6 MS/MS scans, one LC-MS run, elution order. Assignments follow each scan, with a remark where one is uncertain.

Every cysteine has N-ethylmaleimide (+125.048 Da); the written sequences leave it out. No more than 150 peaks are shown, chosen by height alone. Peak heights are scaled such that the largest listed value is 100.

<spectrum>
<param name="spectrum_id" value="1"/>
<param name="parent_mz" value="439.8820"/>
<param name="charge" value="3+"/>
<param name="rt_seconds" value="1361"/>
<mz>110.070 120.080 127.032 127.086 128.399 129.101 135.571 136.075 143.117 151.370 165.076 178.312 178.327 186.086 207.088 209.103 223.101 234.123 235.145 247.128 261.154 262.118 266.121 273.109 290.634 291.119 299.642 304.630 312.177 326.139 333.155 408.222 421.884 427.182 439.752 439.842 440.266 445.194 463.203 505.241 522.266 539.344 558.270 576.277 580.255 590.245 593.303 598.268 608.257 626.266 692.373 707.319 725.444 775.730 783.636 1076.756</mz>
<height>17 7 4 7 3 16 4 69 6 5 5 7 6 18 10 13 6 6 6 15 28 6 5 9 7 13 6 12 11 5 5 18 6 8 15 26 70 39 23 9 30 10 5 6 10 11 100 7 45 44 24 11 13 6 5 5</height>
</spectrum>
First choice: HH[Oxidation]ATYVANFNK
Reliability: 0.40
Not ruled out: H[Oxidation]HATYVANFNK (0.30); something unlisted (0.30)
The fragments leave the site open.
Precursor neutral mass: 1316.624 Da
Assignments (first sequence):
immonium H	110.07
immonium F	120.08
y1-18	129.10
immonium Y	136.08
internal-AN	186.09
b4-18^2+	223.10
internal-NF-28	234.12
y2	261.15
internal-NF	262.12
b2-18	273.11
b2	291.12
b5-18^2+	304.63
internal-ANF	333.16
y3	408.22
b4-18	445.19
b4	463.20
y4-17	505.24
y4	522.27
y5-17	576.28
y5	593.30
a5	598.27
b5-18	608.26
b5	626.27
y6	692.37
b6-18	707.32

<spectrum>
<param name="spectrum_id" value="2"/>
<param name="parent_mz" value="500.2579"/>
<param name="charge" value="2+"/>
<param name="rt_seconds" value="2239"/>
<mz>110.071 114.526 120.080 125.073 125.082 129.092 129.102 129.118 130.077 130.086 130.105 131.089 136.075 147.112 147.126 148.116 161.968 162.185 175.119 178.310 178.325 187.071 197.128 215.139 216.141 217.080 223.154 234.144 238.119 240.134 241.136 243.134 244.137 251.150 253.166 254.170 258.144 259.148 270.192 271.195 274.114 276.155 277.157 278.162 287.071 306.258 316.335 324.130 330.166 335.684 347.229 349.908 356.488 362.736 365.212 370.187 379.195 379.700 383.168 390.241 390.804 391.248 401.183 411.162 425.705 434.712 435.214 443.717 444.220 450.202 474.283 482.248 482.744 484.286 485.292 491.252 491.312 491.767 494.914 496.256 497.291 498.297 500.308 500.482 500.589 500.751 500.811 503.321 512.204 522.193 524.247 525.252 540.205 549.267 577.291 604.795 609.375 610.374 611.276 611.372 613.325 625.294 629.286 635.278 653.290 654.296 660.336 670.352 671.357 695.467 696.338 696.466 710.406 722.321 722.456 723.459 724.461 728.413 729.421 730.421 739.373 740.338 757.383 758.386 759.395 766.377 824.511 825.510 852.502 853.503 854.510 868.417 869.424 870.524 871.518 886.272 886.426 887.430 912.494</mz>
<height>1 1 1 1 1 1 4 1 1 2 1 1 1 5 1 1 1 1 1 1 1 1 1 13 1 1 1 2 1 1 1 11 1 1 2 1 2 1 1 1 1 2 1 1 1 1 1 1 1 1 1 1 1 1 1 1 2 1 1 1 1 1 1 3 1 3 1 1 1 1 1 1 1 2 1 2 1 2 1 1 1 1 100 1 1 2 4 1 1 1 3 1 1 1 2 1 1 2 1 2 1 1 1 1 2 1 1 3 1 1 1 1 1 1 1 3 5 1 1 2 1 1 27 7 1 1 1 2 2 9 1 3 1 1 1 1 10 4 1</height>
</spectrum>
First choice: IESGEHISK
Reliability: 0.99
Precursor mass error: -2.0 ppm | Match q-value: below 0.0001 | Precursor neutral mass: 998.501 Da
Assignments:
immonium H	110.07
y1-18	129.10
y1-17	130.09
y1-17 isotope	131.09
y1	147.11
y1 isotope	148.12
internal-GE	187.07
a2	215.14
a2 isotope	216.14
internal-ES	217.08
internal-HI-28	223.15
y2	234.14
b2	243.13
b2 isotope	244.14
internal-HI	251.15
internal-GEH	324.13
b3	330.17
y3	347.23
y7-18^2+	370.19
y7^2+	379.20
y7^2+ isotope	379.70
internal-SGEH	411.16
y8-18^2+	434.71
y8-18^2+ isotope	435.21
y8^2+	443.72
y8^2+ isotope	444.22
y4	484.29
y4 isotope	485.29
precursor-18^2+	491.25
y5	613.33
a6	625.29
b6-18	635.28
b6	653.29
b6 isotope	654.30
y6	670.35
y6 isotope	671.36
y7-18	739.37
y7	757.38
y7 isotope	758.39
y7 2nd isotope	759.40
b7	766.38
y8-18	868.42
y8-18 isotope	869.42
y8	886.43
y8 isotope	887.43

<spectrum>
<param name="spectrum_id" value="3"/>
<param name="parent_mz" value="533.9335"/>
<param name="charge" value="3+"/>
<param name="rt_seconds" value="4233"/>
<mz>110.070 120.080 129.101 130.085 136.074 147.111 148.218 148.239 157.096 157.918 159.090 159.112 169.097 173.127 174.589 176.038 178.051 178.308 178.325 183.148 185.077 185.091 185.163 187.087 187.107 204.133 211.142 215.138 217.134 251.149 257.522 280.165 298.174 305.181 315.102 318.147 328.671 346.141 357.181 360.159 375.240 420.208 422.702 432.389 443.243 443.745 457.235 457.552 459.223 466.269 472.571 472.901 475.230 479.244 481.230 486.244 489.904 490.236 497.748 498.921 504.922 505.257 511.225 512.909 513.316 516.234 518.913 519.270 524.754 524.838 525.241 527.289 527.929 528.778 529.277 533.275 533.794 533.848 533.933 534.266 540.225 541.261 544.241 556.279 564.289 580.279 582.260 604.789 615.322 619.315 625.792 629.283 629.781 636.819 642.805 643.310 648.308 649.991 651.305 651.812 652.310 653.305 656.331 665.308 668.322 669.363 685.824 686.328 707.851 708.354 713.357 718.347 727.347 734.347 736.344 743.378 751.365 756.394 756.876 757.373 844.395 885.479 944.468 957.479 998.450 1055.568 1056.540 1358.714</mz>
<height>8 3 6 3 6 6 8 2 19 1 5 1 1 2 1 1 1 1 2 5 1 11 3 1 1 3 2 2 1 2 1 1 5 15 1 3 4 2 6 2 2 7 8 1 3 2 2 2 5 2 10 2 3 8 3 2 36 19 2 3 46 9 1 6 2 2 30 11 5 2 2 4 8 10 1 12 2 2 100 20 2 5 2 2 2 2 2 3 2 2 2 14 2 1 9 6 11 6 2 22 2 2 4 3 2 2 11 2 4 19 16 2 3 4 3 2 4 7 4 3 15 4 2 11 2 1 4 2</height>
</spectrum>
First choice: SP[Oxidation]ICVIMGHVDTGK with an M+2 precursor
Reliability: 0.90
Precursor neutral mass: 1598.779 Da (M+2 peak)
Assignments:
immonium H	110.07
y1-18	129.10
y1-17	130.09
y1	147.11
y2-17	187.11
y2	204.13
y3	305.18
y6^2+	328.67
y7^2+	357.18
y4	420.21
y8^2+	422.70
y9^2+	479.24
y5	519.27
y10^2+	528.78
y10^2+ isotope	529.28
y11^2+	642.81
y11^2+ isotope	643.31
y6	656.33
y7	713.36
y8	844.40
y9	957.48
y10	1056.54

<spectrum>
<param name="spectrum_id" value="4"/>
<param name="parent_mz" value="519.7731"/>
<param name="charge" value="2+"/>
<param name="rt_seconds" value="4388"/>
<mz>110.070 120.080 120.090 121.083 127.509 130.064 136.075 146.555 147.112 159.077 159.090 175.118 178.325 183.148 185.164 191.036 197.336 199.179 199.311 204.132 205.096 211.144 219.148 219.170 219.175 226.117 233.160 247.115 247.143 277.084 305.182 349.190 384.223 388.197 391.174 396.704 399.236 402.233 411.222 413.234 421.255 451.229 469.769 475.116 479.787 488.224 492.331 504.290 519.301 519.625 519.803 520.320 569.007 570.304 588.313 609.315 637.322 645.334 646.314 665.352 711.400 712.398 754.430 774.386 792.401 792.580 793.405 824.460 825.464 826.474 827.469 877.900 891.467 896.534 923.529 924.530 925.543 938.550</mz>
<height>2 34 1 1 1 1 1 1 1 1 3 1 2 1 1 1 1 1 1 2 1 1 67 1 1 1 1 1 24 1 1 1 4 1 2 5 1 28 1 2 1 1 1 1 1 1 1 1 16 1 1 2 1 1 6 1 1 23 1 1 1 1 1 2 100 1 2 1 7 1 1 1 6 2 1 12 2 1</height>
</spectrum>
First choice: FVFGWPTGK
Reliability: 0.99
Precursor mass error: -1.7 ppm | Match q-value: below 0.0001 | Precursor neutral mass: 1037.532 Da
Assignments:
immonium F	120.08
immonium F isotope	121.08
y1	147.11
internal-TG	159.08
immonium W	159.09
y2	204.13
internal-FG	205.10
a2	219.15
b2	247.14
y3	305.18
y4-18	384.22
internal-FGW	391.17
y7^2+	396.70
y4	402.23
b4	451.23
internal-FGWP	488.22
y5-18	570.30
y5	588.31
y6	645.33
y7-18	774.39
y7	792.40
y7 isotope	793.41
y8	891.47

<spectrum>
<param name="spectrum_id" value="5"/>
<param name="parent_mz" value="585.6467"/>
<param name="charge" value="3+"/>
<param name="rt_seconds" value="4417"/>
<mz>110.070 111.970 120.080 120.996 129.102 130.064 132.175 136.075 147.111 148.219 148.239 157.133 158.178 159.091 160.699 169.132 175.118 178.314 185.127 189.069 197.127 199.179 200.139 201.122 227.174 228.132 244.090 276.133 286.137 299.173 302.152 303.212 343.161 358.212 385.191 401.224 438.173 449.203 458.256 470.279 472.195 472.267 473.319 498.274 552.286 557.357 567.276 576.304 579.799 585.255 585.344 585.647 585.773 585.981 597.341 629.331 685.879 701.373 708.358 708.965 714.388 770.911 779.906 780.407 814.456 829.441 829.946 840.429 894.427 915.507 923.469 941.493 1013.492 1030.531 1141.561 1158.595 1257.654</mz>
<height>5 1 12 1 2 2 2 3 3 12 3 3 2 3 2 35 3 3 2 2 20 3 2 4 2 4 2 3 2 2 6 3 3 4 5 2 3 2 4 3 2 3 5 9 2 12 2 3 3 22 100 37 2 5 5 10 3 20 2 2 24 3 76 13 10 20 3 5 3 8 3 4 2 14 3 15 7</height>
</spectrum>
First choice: PVMGIVQDTLCGIRK
Reliability: 0.99
Precursor mass error: -2.1 ppm | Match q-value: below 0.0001 | Precursor neutral mass: 1753.918 Da
Assignments:
y1-18	129.10
y1	147.11
a2	169.13
internal-MG	189.07
b2	197.13
y3-17^2+	200.14
internal-VQ	228.13
internal-MGI	302.15
y2	303.21
internal-VQD	343.16
b4	385.19
internal-VMGI	401.22
y7^2+	458.26
a5	470.28
y4	473.32
b5	498.27
y9^2+	579.80
precursor^3+	585.65
precursor^3+ isotope	585.98
b6	597.34
y10^2+	629.33
y11^2+	685.88
y5	701.37
y12^2+	714.39
y13-18^2+	770.91
y13^2+	779.91
y13^2+ isotope	780.41
y6	814.46
y14^2+	829.44
y14^2+ isotope	829.95
b8	840.43
y7	915.51
b9-18	923.47
y8-17	1013.49
y8	1030.53
y9-17	1141.56
y9	1158.60
y10	1257.65

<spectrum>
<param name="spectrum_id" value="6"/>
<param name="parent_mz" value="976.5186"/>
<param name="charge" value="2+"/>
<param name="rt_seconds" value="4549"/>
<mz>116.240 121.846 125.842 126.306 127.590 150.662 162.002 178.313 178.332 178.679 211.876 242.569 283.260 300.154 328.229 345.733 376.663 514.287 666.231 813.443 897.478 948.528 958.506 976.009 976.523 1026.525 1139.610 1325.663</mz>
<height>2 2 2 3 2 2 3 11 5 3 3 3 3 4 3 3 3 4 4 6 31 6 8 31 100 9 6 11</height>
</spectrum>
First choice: TLLDAIDAIEPPSRPTDK
Reliability: 0.90
Precursor mass error: -1.8 ppm | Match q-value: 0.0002 | Precursor neutral mass: 1951.023 Da
Assignments:
internal-LDA	300.15
b3	328.23
b5	514.29
b8	813.44
y8	897.48
precursor^2+	976.52
y9	1026.53
y10	1139.61
y12	1325.66

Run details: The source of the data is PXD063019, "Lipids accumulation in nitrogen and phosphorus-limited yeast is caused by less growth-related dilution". The study covers Yarrowia lipolytica and Rhodotorula toruloides. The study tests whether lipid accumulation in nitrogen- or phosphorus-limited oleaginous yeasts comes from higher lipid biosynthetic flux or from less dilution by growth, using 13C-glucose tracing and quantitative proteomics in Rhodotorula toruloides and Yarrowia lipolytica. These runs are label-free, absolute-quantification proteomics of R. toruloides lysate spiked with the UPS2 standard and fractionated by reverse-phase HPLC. Sample details: strain: IFO0880; material: cells; method: label-free data-dependent acquisition, Orbitrap Fusion Lumos. The enzyme used for digestion was trypsin. How were the ions fragmented? By HCD.